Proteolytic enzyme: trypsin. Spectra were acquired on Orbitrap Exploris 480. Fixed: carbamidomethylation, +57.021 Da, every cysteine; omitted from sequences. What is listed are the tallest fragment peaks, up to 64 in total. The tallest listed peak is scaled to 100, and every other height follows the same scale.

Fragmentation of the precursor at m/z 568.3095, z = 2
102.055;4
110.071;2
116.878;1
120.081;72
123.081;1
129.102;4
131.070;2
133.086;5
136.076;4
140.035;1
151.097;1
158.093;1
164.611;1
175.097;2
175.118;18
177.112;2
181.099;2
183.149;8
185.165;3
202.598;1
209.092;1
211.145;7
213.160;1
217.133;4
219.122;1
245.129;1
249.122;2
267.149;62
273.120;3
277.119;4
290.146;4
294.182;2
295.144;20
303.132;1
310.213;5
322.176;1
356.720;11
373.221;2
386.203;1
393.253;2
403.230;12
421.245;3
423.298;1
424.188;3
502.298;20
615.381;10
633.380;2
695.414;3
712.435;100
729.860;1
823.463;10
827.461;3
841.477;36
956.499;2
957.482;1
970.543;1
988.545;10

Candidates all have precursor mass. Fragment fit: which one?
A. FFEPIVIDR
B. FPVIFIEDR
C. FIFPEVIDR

A, sequence FFEPIVIDR.

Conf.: near certain
Ion assignments: immonium E 102.055 | immonium F 120.081 | y1-NH3+ 158.093 | y1+ 175.118 | int PI-CO 183.149 | int IV-CO 185.165 | int PI 211.145 | int IV 213.160 | int FE-CO 249.122 | a2+ 267.149 | y2-NH3+ 273.120 | int FE 277.119 | y2+ 290.146 | b2+ 295.144 | int PIV 310.213 | y6++ 356.720 | y3-NH3+ 386.203 | y3+ 403.230 | y7++ 421.245 | int PIVI 423.298 | b3+ 424.188 | y4+ 502.298 | y5+ 615.381 | y6-NH3+ 695.414 | y6+ 712.435 | y7-H2O+ 823.463 | y7+ 841.477 | y8-H2O+ 970.543 | y8+ 988.545